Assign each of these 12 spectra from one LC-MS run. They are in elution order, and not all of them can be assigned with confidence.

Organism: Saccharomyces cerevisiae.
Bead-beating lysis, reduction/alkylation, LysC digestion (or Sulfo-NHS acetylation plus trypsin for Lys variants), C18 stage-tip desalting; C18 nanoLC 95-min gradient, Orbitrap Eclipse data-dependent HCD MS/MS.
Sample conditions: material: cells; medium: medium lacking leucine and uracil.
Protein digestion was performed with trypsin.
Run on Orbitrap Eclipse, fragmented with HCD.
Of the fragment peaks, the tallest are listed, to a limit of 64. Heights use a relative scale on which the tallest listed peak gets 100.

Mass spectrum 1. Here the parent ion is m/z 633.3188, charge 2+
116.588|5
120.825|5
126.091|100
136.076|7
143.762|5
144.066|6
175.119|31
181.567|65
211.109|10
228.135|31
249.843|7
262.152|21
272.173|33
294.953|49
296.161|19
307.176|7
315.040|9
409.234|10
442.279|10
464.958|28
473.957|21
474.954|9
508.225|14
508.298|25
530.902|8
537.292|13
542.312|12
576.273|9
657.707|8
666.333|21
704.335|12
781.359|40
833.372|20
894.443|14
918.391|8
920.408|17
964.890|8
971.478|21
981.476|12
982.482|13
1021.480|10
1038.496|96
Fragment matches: y1 +R = 175.119 | y2 +P = 272.173 | y3 +H = 409.234 | y4 +Q = 537.292 | y5 +E = 666.333 | y6 +D = 781.359 | y7 +I = 894.443 | y8 +S = 981.476 | y9 +G = 1038.496 | b2 +GK[Acetyl] = 228.135 | y9-NH3 = 1021.480 | b2-NH3 = 211.109 | imm K(ac)-NH3 = 126.091 | y8 13C = 982.482
Top candidate: GK[Acetyl]GSIDEQHPR [0.99]
Elemental formula: C52H84N18O19; Precursor mass error: +5.6 ppm; Residues the ladder does not order: G1-K2

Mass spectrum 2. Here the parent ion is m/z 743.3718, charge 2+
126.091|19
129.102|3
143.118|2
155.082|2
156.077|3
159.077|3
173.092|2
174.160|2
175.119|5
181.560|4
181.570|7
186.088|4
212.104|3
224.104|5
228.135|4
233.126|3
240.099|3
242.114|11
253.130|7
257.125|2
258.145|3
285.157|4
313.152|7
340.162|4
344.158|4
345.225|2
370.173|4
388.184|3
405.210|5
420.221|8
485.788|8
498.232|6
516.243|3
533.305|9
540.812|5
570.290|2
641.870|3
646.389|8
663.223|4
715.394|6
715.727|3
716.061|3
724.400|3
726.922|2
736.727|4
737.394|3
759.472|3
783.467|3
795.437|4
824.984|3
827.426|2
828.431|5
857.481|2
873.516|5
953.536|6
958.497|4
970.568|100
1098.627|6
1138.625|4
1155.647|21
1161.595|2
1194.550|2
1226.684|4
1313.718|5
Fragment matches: y1 +H = 156.077 | y2 +P = 253.130 | y3 +S = 340.162 | y7 = 724.400 | y8 +A = 795.437 | y9 +Y = 958.497 | a3 = 258.145
Top candidate: LDGGNAYAGTIISPH [0.75] or anything else [0.25]

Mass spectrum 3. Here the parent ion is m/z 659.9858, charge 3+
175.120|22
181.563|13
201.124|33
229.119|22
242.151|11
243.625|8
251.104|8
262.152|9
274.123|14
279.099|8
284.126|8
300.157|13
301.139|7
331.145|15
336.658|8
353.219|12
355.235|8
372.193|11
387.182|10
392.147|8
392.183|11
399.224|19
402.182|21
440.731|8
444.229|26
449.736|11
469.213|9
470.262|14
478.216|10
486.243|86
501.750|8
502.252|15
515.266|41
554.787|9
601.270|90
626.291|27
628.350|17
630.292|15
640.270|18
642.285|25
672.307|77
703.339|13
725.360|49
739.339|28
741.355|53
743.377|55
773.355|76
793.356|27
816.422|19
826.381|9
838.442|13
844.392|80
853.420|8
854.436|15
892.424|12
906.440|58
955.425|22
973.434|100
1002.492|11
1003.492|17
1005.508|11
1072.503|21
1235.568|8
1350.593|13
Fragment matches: y1 +R = 175.120 | y2 +S = 262.152 | y4 +SH = 486.243 | y4(2+) = 243.625 | y5 +N[Deamidated] = 601.270 | y5(2+) = 301.139 | y6 +A = 672.307 | y6(2+) = 336.658 | y7 +T = 773.355 | y7(2+) = 387.182 | y8 +A = 844.392 | y9 +E = 973.434 | y10 +V = 1072.503 | y11 +Y = 1235.568 | y12 +D = 1350.593 | b2 +IC[Carbamidomethyl] = 274.123 | b3 +K[Acetyl] = 444.229 | b4 +A = 515.266 | b5 +I = 628.350 | b6 +D = 743.377 | b6(2+) = 372.193 | b7 +Y = 906.440 | b8 +V = 1005.508 | y4-NH3 = 469.213 | y8-H2O = 826.381 | y9-H2O = 955.425 | y9-H2O(2+) = 478.216 | b6-H2O = 725.360 | int. ID-CO = 201.124 | int. ID = 229.119 | int. K[Acetyl]A = 242.151 | int. DY-CO = 251.104 | int. DY = 279.099 | int. AID = 300.157 | int. C[Carbamidomethyl]K[Acetyl] = 331.145 | int. K[Acetyl]AI = 355.235 | int. IDY = 392.183 | int. C[Carbamidomethyl]K[Acetyl]A = 402.182 | int. K[Acetyl]AID = 470.262
Top candidate: IC[Carbamidomethyl]K[Acetyl]AIDYVEATAN[Deamidated]SHSR [0.90]
Elemental formula: C83H132N24O30S; Precursor mass error: +4.7 ppm; Organism: Saccharomyces cerevisiae; Residues the ladder does not order: I1-C2, S14-H15

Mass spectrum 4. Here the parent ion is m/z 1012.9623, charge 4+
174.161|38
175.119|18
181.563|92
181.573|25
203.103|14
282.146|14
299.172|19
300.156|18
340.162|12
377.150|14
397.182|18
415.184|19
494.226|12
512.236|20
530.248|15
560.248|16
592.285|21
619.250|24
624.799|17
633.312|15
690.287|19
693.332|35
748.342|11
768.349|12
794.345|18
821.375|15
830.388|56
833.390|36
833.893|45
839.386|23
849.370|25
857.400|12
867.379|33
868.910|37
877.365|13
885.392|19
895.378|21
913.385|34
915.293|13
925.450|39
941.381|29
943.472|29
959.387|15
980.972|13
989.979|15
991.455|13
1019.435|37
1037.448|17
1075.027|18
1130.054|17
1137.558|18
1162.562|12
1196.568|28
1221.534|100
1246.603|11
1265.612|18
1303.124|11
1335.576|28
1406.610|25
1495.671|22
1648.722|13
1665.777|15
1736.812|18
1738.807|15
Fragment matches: y1 +R = 175.119 | y5 = 592.285 | y6 +T = 693.332 | y7 +H = 830.388 | y8 +L = 943.472 | y10 +GH = 1137.558 | y11 +Q = 1265.612 | y11(2+) = 633.312 | y13 +DD = 1495.671 | y13(2+) = 748.342 | y15 +GI = 1665.777 | y15(2+) = 833.390 | y16 +A = 1736.812 | y16(2+) = 868.910 | y17(2+) +L = 925.450 | y21(2+) = 1196.568 | y23(2+) +NV = 1303.124 | b4 = 530.248 | y11-NH3(2+) = 624.799 | y18-NH3(2+) = 980.972 | y20-H2O(2+) = 1130.054 | b4-H2O = 512.236 | b7-H2O = 768.349 | a2 = 203.103 | int. DEK[Acetyl] = 415.184 | y15(2+) 13C = 833.893
Top candidate: ETEK[Acetyl]ANADANEDNNVDEK[Acetyl]QLAGIDDQGHLHTSGWSR [0.40] or anything else [0.60]

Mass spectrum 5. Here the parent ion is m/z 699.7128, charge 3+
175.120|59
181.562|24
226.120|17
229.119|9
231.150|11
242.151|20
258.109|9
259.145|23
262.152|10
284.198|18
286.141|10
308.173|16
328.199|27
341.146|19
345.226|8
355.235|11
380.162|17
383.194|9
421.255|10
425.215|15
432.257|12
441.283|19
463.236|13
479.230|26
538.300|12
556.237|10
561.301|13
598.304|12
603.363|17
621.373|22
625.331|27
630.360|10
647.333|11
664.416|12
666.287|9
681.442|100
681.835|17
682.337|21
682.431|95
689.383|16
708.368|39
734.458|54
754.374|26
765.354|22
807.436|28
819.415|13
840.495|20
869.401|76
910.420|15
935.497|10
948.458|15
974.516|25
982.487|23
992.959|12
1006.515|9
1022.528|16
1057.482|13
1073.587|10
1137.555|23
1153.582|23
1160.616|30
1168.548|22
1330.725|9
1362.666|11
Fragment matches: y1 +R = 175.120 | y4 +GTV = 432.257 | y5 +E = 561.301 | y6 +F = 708.368 | y7 +V = 807.436 | y8 +Q = 935.497 | y9 +S = 1022.528 | y10 +D = 1137.555 | y12 +PQ = 1362.666 | y12(2+) = 681.835 | b2 +HK[Acetyl] = 308.173 | b3 +L = 421.255 | b5 +SI = 621.373 | b6 +I = 734.458 | b5-H2O = 603.363 | int. PQD = 341.146 | int. PQDSQ = 556.237 | y12(2+) 13C = 682.337
Top candidate: HK[Acetyl]LSIIPQDSQVFEGTVR with an M+1 precursor [0.98]
Elemental formula: C93H150N26O29; Organism: Saccharomyces cerevisiae; Residues the ladder does not order: H1-K2, S4-I5, P7-Q8, G15-V17

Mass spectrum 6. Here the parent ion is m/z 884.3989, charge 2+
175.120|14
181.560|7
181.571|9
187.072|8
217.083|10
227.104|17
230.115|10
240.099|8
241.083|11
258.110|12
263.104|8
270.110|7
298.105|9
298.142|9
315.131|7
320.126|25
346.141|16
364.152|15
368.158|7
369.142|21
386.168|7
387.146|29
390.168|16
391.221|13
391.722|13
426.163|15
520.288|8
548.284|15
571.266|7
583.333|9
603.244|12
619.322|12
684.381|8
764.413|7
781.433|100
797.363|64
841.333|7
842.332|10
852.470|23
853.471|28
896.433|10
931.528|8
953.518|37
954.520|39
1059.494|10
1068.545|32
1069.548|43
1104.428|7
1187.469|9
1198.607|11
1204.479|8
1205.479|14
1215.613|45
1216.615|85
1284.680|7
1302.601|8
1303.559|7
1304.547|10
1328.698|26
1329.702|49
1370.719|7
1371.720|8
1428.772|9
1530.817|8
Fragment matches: y3 +HAC[Carbamidomethyl] = 387.146 | y5 +AL = 571.266 | y7 +PE = 797.363 | y8 +V = 896.433 | y9 +Y = 1059.494 | b3 +FGD = 320.126
Top candidate: FGDFGGQYVPEALHAC[Carbamidomethyl] [0.90]
Elemental formula: C80H110N20O24S; Precursor mass error: +6.2 ppm; Organism: Saccharomyces cerevisiae; Residues the ladder does not order: F1-D3, F4-Q7, P10-E11, A12-L13, H14-C16

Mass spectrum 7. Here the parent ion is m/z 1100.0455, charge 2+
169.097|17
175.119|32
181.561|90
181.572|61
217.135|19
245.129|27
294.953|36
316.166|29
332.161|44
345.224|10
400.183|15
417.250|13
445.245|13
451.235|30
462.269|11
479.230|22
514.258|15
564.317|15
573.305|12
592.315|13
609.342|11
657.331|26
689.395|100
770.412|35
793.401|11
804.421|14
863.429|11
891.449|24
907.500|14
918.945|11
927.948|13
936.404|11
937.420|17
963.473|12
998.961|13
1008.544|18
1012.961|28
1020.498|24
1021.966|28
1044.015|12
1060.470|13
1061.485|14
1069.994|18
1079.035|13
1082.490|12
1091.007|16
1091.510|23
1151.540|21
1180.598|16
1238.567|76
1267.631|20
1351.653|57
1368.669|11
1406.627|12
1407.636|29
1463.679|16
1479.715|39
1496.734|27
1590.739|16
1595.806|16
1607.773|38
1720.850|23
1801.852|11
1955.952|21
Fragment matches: y1 +R = 175.119 | y4 +SVT = 462.269 | y7 +NGK[Carbamyl] = 804.421 | y8 +S = 891.449 | y9 +E = 1020.498 | y10 +M = 1151.540 | y11 +S = 1238.567 | y12 +L = 1351.653 | y13 +Q = 1479.715 | y14 +Q = 1607.773 | y15 +L = 1720.850 | b2 +FP = 245.129 | b3 +A = 316.166 | b4 +Y = 479.230 | b5 +L = 592.315 | y4-NH3 = 445.245 | y14-NH3 = 1590.739 | a2 = 217.135 | a4 = 451.235 | a5 = 564.317 | int. PAY = 332.161 | int. PAYLQ = 573.305
Top candidate: FPAYLQQLSMESNGK[Carbamyl]SVTR [0.90]
Elemental formula: C95H151N27O31S; Precursor mass error: -1.2 ppm; Organism: Saccharomyces cerevisiae; Residues the ladder does not order: F1-P2, N13-K15, S16-T18

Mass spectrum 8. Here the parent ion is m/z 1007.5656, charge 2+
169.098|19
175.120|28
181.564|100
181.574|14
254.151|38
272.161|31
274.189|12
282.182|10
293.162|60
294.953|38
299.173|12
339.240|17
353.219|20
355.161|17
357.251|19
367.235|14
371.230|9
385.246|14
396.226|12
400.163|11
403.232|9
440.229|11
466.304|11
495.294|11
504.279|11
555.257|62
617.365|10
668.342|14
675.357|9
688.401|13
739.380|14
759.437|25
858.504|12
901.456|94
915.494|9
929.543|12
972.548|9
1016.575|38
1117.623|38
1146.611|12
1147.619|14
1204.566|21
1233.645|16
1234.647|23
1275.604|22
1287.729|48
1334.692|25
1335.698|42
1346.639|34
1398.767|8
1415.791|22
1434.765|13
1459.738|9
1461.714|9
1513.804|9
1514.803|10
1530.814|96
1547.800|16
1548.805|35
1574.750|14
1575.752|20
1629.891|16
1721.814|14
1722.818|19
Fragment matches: y1 +R = 175.120 | y2 +V = 274.189 | y3 +E = 403.232 | y4 +T = 504.279 | y5 +L = 617.365 | y6 +A = 688.401 | y7 +A = 759.437 | y8 +V = 858.504 | y9 +A = 929.543 | y10 +S = 1016.575 | y11 +T = 1117.623 | y12 +K[Acetyl] = 1287.729 | y13 +Q = 1415.791 | y14 +N[Deamidated] = 1530.814 | y15 +V = 1629.891 | b3 +LGT = 272.161 | b4 +L = 385.246 | y13-NH3 = 1398.767 | b3-H2O = 254.151 | b4-H2O = 367.235 | b5-H2O = 466.304 | a4 = 357.251 | int. GTLV = 371.230
Top candidate: LGTLVN[Deamidated]QK[Acetyl]TSAVAALTEVR [0.90]
Elemental formula: C87H152N24O30; Precursor mass error: +3.0 ppm; Residues the ladder does not order: L1-T3

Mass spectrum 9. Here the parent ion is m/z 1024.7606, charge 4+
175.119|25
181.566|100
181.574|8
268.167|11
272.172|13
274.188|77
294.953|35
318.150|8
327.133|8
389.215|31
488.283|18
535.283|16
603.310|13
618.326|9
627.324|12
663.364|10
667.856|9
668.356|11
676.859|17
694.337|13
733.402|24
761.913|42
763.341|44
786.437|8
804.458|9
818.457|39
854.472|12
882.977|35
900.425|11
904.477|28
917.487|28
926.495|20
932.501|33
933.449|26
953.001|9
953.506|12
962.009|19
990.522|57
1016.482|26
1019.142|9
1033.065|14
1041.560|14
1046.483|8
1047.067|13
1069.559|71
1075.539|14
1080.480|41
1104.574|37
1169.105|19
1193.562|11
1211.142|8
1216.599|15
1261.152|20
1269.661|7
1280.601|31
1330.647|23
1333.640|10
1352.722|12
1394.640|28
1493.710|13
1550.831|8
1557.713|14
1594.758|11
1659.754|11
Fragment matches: y1 +R = 175.119 | y2 +V = 274.188 | y3 +D = 389.215 | y4 +V = 488.283 | y5 +D = 603.310 | y6 +C[Carbamidomethyl] = 763.341 | y7 +K[Acetyl] = 933.449 | y8 +M[Oxidation] = 1080.480 | y9 +I = 1193.562 | y10 +S = 1280.601 | y11 +N = 1394.640 | y12 +Y = 1557.713 | b8 = 932.501 | b9 +H = 1069.559 | b9(2+) = 535.283 | b11(2+) +PS = 627.324 | b12 +V = 1352.722 | b12(2+) = 676.859 | b13(2+) +L = 733.402 | b14(2+) +G = 761.913 | b15(2+) +L = 818.457 | b16(2+) +E = 882.977 | b17(2+) +S = 926.495 | b18(2+) +A = 962.009 | b19(2+) +G = 990.522 | b20(2+) +I = 1047.067 | b21(2+) +D = 1104.574 | b24(2+) +QTT = 1269.661 | y8-CH4SO = 1016.482 | y10-CH4SO = 1216.599 | y11-CH4SO = 1330.647 | y12-CH4SO = 1493.710 | y13-CH4SO = 1594.758 | b11-H2O(2+) = 618.326 | b12-H2O(2+) = 667.856 | b17-H2O(2+) = 917.487 | b18-H2O(2+) = 953.001 | b18-NH3(2+) = 953.506 | b24-NH3(2+) = 1261.152 | a9 = 1041.560 | int. M[Oxidation]K[Acetyl] = 318.150 | b12-H2O(2+) 13C = 668.356
Top candidate: FRAPEALFHPSVLGLESAGIDQTTYNSIM[Oxidation]K[Acetyl]C[Carbamidomethyl]DVDVR with an M+1 precursor [0.98]
Elemental formula: C179H280N48O58S2; Organism: Saccharomyces cerevisiae; Residues the ladder does not order: F1-F8, P10-S11, Q22-T24

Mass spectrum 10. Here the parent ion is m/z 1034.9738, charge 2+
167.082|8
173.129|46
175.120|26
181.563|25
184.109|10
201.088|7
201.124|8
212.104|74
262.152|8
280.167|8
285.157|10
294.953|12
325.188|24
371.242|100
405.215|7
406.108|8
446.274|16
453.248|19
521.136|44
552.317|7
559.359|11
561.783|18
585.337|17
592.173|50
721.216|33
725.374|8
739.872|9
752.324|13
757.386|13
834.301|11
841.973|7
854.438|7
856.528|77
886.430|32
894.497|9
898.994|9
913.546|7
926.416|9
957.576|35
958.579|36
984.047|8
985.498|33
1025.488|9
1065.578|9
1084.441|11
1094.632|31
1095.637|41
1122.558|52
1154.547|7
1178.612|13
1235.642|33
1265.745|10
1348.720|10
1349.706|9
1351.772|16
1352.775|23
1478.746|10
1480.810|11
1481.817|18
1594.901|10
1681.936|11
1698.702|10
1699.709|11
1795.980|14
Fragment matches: y1 +R = 175.120 | y3 +PV = 371.242 | y5 +VD = 585.337 | y7 +GD = 757.386 | y8 +E = 886.430 | y9 +V = 985.498 | y10 +H = 1122.558 | y10(2+) = 561.783 | y11 +I = 1235.642 | y12 +I = 1348.720 | b3 +C[Pyro-carbamidomethyl]FD = 406.108 | b4 +D = 521.136 | b5 +A = 592.173 | b6 +E = 721.216 | b7 +I = 834.301 | b9 +IH = 1084.441 | b15 = 1698.702 | b15 13C = 1699.709
Top candidate: C[Pyro-carbamidomethyl]FDDAEIIHVEGDVDPVR [0.70] or anything else [0.30]

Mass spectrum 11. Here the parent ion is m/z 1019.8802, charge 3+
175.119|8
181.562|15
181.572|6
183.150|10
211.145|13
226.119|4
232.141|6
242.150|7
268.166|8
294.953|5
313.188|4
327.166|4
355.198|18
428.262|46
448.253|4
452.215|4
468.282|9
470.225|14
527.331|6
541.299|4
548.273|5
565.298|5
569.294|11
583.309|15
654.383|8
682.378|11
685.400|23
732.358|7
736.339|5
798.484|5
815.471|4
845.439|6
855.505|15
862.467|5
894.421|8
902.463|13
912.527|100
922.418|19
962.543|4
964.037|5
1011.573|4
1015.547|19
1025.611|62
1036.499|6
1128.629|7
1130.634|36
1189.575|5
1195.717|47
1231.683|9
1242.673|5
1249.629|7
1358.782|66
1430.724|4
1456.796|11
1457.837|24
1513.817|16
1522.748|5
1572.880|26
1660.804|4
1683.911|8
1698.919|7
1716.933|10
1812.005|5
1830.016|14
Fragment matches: y1 +R = 175.119 | y7 = 815.471 | y8 +F = 962.543 | y10 +PA = 1130.634 | y11 +T = 1231.683 | y13 +PQ = 1456.796 | y14 +G = 1513.817 | b7 = 736.339 | b8 +W = 922.418 | b10 +PK[Acetyl] = 1189.575 | b12 +LQ = 1430.724 | a8 = 894.421
Top candidate: NNLHAEGWPK[Acetyl]LQLGPQTPAFNTAILQR with an M+1 precursor [0.90]
Elemental formula: C138H214N40O39; Organism: Saccharomyces cerevisiae; Residues the ladder does not order: N1-G7, P9-K10, L11-Q12, P15-Q16, P18-A19, N21-Q26

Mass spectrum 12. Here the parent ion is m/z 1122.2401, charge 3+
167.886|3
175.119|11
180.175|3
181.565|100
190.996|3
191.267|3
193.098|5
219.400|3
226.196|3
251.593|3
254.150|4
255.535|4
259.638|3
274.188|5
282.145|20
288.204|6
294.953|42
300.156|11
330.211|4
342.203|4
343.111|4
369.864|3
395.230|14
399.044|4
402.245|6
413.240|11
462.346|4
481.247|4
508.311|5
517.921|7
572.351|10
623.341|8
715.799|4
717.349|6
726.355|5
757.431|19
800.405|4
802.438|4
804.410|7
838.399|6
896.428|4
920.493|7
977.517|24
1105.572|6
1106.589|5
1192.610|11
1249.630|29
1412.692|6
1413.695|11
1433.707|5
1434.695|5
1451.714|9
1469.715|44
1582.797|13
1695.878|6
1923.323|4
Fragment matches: y1 +R = 175.119 | y2 +L = 288.204 | y3 +N = 402.245 | y5 +GL = 572.351 | y7 +GQ = 757.431 | y8 +Y = 920.493 | y9 +G = 977.517 | y10 +Q = 1105.572 | y11 +S = 1192.610 | y12 +G = 1249.630 | y13 +Y = 1412.692 | y14 +G = 1469.715 | y15 +I = 1582.797 | y16 +L = 1695.878 | b2 +EK[Acetyl] = 300.156 | b3 +L = 413.240 | b6 +LDY = 804.410 | b11 = 1451.714 | b11(2+) = 726.355 | b2-H2O = 282.145 | b3-H2O = 395.230 | b4-H2O = 508.311 | b5-H2O = 623.341 | b11-H2O = 1433.707 | b11-H2O(2+) = 717.349 | int. LLD = 342.203 | int. YFK[Acetyl] = 481.247
Top candidate: EK[Acetyl]LLDYFK[Acetyl]NDTFALIGYGSQGYGQGLNLR [0.90]
Elemental formula: C154H230N38O47; Precursor mass error: +6.2 ppm; Organism: Saccharomyces cerevisiae; Residues the ladder does not order: E1-K2, L4-Y6, F7-T11, F12-A13, G23-Q24, G25-L26